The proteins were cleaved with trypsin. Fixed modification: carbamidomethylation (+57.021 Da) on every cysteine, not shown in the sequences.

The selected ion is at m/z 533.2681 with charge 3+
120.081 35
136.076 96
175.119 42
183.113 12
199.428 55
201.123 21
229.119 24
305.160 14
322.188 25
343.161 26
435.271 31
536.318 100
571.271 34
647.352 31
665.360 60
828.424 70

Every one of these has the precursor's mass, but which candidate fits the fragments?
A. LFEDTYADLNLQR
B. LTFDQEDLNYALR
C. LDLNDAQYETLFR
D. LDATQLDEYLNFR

Choice C (LDLNDAQYETLFR).

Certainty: 99%
What each peak is: 536.318: y4, 136.076: imm Y, 828.424: y6, 665.360: y5, 175.119: y1, 120.081: imm F, 571.271: b5, 647.352: y5-H2O, 435.271: y3, 343.161: internal DLN, 322.188: y2, 229.119: b2, 201.123: a2, 305.160: y2-NH3